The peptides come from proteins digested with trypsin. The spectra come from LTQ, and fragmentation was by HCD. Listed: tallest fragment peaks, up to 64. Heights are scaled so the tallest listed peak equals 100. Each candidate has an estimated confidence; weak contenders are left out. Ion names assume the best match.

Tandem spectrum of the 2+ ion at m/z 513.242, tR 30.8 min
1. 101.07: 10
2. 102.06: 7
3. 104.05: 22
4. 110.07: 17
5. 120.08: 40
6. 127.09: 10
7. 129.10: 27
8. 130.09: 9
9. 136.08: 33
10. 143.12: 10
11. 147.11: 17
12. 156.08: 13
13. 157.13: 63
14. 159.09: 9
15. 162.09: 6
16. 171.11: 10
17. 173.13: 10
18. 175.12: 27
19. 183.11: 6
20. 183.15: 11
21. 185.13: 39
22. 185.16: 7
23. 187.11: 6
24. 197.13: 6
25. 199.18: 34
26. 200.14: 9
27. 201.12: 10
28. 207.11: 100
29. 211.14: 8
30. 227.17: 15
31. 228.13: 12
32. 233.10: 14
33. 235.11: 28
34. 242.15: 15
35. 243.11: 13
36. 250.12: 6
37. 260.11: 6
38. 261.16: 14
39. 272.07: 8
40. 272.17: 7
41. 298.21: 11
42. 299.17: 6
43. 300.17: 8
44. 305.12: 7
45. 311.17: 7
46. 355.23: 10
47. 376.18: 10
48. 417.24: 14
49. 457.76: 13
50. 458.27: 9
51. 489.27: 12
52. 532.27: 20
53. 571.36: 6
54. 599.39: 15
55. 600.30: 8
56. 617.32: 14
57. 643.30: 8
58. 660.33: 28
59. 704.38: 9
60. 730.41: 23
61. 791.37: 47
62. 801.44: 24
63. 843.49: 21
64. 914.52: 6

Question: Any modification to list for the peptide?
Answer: No, none.

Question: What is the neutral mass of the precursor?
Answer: From (m/z − 1.00728) × 2 we get 1024.469 Da.

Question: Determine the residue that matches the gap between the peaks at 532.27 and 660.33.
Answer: It works out to 128.06, which fits glutamine (Q) (residue mass 128.06).

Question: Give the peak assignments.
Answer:
175.12: y1
417.24: y3
532.27: y4
660.33: y5
791.37: y6
235.11: b2
643.30: y5-NH3
207.11: a2
101.07: Q immonium
102.06: E immonium
104.05: M immonium
120.08: F immonium

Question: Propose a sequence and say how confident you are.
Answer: SFMQDLER, probability 0.99